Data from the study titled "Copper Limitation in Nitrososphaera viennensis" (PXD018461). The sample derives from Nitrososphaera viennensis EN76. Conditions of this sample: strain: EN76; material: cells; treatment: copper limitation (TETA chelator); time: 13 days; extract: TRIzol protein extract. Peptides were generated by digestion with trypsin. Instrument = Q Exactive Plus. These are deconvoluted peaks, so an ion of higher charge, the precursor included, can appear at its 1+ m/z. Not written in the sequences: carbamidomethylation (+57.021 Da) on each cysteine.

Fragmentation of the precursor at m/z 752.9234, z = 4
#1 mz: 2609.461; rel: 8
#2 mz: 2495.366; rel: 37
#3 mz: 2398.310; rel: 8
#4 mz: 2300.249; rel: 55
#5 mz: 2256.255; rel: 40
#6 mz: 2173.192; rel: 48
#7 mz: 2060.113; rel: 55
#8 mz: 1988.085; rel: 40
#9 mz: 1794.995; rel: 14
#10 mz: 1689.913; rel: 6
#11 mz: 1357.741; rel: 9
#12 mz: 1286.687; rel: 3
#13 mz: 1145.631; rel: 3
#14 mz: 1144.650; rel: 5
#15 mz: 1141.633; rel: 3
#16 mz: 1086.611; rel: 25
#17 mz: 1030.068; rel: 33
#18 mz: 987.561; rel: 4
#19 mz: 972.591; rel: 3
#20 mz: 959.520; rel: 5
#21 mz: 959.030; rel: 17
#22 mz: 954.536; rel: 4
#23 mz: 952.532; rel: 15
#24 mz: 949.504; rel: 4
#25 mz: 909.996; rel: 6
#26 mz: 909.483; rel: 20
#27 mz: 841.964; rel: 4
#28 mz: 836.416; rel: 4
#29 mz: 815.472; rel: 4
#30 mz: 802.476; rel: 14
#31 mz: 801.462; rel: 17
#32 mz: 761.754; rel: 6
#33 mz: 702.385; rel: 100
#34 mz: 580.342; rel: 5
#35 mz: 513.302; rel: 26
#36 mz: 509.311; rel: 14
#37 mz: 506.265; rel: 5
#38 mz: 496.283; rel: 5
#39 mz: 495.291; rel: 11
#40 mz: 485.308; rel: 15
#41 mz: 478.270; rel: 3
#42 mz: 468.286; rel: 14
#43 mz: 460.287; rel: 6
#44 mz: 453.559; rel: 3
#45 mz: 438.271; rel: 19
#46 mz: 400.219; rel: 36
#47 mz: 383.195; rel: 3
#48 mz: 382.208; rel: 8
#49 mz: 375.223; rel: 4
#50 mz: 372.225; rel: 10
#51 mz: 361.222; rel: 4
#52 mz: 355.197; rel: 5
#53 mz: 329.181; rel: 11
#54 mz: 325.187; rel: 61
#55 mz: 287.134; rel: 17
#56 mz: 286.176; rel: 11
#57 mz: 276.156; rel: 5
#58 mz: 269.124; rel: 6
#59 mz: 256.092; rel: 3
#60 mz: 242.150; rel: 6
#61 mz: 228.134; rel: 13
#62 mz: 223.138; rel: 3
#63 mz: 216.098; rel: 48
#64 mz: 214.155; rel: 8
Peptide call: IATNLPVQIAAVQALRGPQDHIPVMVEK
Certainty: confident, 99%
Formula: C134H226N38O38S; Monoisotopic mass: 3007.6641 Da; Error: +0.1 ppm; Share of listed intensity explained: 67%; Cleavages seen: 16 of 27; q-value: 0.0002; Protein's organism: Nitrososphaera viennensis; Measured neutral mass: 3007.664 Da; Residues whose order the peaks leave open: I1-T3, P6-V7, A14-D20, P23-V24, E27-K28
Marked peaks:
#1 mz: 2609.461; rel: 8; ion: y(24)
#2 mz: 2495.366; rel: 37; ion: ?
#3 mz: 2398.310; rel: 8; ion: ?
#4 mz: 2300.249; rel: 55; ion: y(21)
#5 mz: 2256.255; rel: 40; ion: ?
#6 mz: 2173.192; rel: 48; ion: ?
#7 mz: 2060.113; rel: 55; ion: ?
#8 mz: 1988.085; rel: 40; ion: y(18)
#9 mz: 1794.995; rel: 14; ion: ?
#10 mz: 1689.913; rel: 6; ion: y(15)
#11 mz: 1357.741; rel: 9; ion: ?
#12 mz: 1286.687; rel: 3; ion: ?
#13 mz: 1145.631; rel: 3; ion: b(22)-NH3++
#14 mz: 1144.650; rel: 5; ion: ?
#15 mz: 1141.633; rel: 3; ion: y(21)-H2O++
#16 mz: 1086.611; rel: 25; ion: y(20)++
#17 mz: 1030.068; rel: 33; ion: y(19)++
#18 mz: 987.561; rel: 4; ion: ?
#19 mz: 972.591; rel: 3; ion: ?
#20 mz: 959.520; rel: 5; ion: ?
#21 mz: 959.030; rel: 17; ion: y(17)++
#22 mz: 954.536; rel: 4; ion: ?
#23 mz: 952.532; rel: 15; ion: y(8)
#24 mz: 949.504; rel: 4; ion: ?
#25 mz: 909.996; rel: 6; ion: ?
#26 mz: 909.483; rel: 20; ion: y(16)++
#27 mz: 841.964; rel: 4; ion: ?
#28 mz: 836.416; rel: 4; ion: ?
#29 mz: 815.472; rel: 4; ion: y(7)
#30 mz: 802.476; rel: 14; ion: ?
#31 mz: 801.462; rel: 17; ion: ?
#32 mz: 761.754; rel: 6; ion: ?
#33 mz: 702.385; rel: 100; ion: y(6)
#34 mz: 580.342; rel: 5; ion: PVQIAA internal
#35 mz: 513.302; rel: 26; ion: b(5)
#36 mz: 509.311; rel: 14; ion: PVQIA internal
#37 mz: 506.265; rel: 5; ion: y(4)
#38 mz: 496.283; rel: 5; ion: b(5)-NH3
#39 mz: 495.291; rel: 11; ion: b(5)-H2O
#40 mz: 485.308; rel: 15; ion: a(5)
#41 mz: 478.270; rel: 3; ion: ?
#42 mz: 468.286; rel: 14; ion: ?
#43 mz: 460.287; rel: 6; ion: ?
#44 mz: 453.559; rel: 3; ion: ?
#45 mz: 438.271; rel: 19; ion: LPVQ internal
#46 mz: 400.219; rel: 36; ion: b(4)
#47 mz: 383.195; rel: 3; ion: b(4)-NH3
#48 mz: 382.208; rel: 8; ion: b(4)-H2O
#49 mz: 375.223; rel: 4; ion: y(3)
#50 mz: 372.225; rel: 10; ion: a(4)
#51 mz: 361.222; rel: 4; ion: ?
#52 mz: 355.197; rel: 5; ion: ?
#53 mz: 329.181; rel: 11; ion: TNL internal
#54 mz: 325.187; rel: 61; ion: NLP internal
#55 mz: 287.134; rel: 17; ion: ATN internal
#56 mz: 286.176; rel: 11; ion: b(3)
#57 mz: 276.156; rel: 5; ion: y(2)
#58 mz: 269.124; rel: 6; ion: ATN-H2O internal
#59 mz: 256.092; rel: 3; ion: ?
#60 mz: 242.150; rel: 6; ion: QI internal
#61 mz: 228.134; rel: 13; ion: NL internal
#62 mz: 223.138; rel: 3; ion: ?
#63 mz: 216.098; rel: 48; ion: TN internal
#64 mz: 214.155; rel: 8; ion: QI-CO internal